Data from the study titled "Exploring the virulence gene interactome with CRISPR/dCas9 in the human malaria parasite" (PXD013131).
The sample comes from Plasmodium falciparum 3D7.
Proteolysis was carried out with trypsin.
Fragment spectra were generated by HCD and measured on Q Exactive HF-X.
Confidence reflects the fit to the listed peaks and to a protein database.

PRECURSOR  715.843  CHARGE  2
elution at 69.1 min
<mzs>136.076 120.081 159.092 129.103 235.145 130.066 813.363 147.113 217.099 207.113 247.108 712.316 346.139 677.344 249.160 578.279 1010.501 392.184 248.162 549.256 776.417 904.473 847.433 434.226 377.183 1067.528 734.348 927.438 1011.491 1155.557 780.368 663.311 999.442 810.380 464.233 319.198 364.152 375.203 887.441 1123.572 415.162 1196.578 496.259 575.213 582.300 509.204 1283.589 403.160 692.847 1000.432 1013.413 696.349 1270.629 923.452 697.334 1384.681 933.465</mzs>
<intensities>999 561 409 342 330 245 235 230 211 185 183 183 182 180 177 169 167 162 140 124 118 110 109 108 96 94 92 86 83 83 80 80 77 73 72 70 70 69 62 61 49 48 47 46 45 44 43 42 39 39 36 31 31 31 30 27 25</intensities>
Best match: FSEYQVVNWMK
P(correct): 99%
Elemental formula: C67H95N15O18S; Intensity explained: 53%; Backbone bonds with an ion: 8 of 10; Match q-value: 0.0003; Neutral mass: 1429.671 Da
Fragment matches:
| m/z | ion |
|---|---|
| 147.113 | y1 |
| 464.233 | y3 |
| 578.279 | y4 |
| 677.344 | y5 |
| 776.417 | y6 |
| 904.473 | y7 |
| 1067.528 | y8 |
| 1196.578 | y9 |
| 364.152 | b3 |
| 129.103 | y1-H2O |
| 887.441 | y7-NH3 |
| 217.099 | b2-H2O |
| 346.139 | b3-H2O |
| 509.204 | b4-H2O |
| 207.113 | a2 |
| 120.081 | imm. F |
| 136.076 | imm. Y |
| 159.092 | imm. W |